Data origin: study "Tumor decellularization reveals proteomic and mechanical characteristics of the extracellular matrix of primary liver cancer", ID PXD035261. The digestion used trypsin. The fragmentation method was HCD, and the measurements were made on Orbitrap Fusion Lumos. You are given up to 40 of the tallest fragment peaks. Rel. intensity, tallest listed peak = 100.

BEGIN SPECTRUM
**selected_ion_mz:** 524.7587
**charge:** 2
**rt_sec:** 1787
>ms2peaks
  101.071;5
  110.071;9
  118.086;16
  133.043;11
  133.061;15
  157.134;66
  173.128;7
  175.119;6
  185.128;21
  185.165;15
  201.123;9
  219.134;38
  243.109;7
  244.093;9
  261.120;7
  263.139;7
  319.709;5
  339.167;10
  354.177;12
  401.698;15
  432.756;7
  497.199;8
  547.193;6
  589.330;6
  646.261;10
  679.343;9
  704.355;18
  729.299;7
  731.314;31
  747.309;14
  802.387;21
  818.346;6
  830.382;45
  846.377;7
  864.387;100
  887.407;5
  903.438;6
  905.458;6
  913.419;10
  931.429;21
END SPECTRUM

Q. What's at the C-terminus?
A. Valine (V)

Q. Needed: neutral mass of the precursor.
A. Mass (neutral) 1047.503 Da, computed as (m/z − 1.00728) × 2.

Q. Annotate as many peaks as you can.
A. y1 +V at 118.086, y2 +T at 219.134, y5 +RDV at 589.330, y6 +D at 704.355, y7 +C[Carbamidomethyl] at 864.387, b2 +AL at 185.128, b6 at 731.314, b7 +V at 830.382, b8 +T at 931.429, y2-18 at 201.123, y7-18 at 846.377, b8-18 at 913.419, a2 at 157.134, a7 at 802.387, a8 at 903.438, int. C[Carbamidomethyl]DRD at 547.193, immonium C(cam) at 133.043

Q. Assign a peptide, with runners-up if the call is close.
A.
- ALC[Carbamidomethyl]DRDVTV (firm, 99%)

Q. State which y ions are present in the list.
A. y1, y2, y5, y6 and y7.